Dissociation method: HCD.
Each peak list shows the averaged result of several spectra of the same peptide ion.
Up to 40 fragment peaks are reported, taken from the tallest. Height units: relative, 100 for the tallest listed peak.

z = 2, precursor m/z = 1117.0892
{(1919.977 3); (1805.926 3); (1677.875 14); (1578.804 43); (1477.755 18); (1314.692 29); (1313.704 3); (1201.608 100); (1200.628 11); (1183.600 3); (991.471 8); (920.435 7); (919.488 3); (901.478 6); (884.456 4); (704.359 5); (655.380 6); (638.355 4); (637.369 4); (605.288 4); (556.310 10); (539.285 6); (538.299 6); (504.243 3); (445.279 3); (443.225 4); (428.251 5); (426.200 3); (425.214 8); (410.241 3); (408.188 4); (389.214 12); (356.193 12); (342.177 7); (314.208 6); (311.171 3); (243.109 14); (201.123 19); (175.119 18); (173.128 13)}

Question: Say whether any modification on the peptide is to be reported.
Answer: Yes, list deamidation on N19.

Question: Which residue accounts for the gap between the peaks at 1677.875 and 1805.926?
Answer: The observed gap, 128.051, agrees with the residue mass of glutamine (Q), 128.059.

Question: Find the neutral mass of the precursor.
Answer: It is 2232.164 Da, since (m/z − 1.00728) × 2 gives that value.

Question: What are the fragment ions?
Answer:
mz,ion
173.128,a2
175.119,y1
201.123,b2
243.109,internal NQ
314.208,b3
342.177,internal NQV
356.193,internal INQ
389.214,y3
410.241,b4-H2O
428.251,b4
443.225,internal NQVT
504.243,y4
538.299,b5-H2O
539.285,b5-NH3
556.310,b5
605.288,y5
637.369,b6-H2O
638.355,b6-NH3
655.380,b6
704.359,y6
901.478,b8-H2O
919.488,b8
920.435,y8
991.471,y9
1183.600,y11-H2O
1201.608,y11
1314.692,y12
1477.755,y13
1578.804,y14
1677.875,y15
1805.926,y16
1919.977,y17

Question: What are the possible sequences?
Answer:
1. TVINQVTYLPIASEVTDVN(+0.98)R	0.99

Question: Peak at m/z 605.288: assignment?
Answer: Assignment for m/z 605.288: y5, i.e. the last 5 residues (TDVNR), charge 1+.

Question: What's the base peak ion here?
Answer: m/z 1201.608 = y11; the last 11 residues (PIASEVTDVNR), charge 1+.